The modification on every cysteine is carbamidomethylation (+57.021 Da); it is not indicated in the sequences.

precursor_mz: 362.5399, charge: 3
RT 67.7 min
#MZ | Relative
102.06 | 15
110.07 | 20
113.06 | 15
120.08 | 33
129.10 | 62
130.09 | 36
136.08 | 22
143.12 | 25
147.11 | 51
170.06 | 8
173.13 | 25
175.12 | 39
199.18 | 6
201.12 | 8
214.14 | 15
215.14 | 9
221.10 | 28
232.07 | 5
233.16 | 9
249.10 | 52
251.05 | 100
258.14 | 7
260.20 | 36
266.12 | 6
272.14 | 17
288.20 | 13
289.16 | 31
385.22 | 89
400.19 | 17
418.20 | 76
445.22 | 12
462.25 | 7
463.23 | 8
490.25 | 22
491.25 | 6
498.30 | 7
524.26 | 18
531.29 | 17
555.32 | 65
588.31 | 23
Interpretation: RLDLGLENR (99%)
PTMs: none; Monoisotopic mass: 1084.5989 Da; Precursor mass error: -1.0 ppm; Intensity explained: 37%
Annotation: 175.12 [y1] | 289.16 [y2] | 418.20 [y3] | 531.29 [y4] | 588.31 [y5] | 385.22 [b3] | 498.30 [b4] | 555.32 [b5] | 272.14 [y2-NH3] | 400.19 [y3-H2O] | 102.06 [immonium E]

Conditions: Protease: trypsin. Setup: Q Exactive HF, HCD.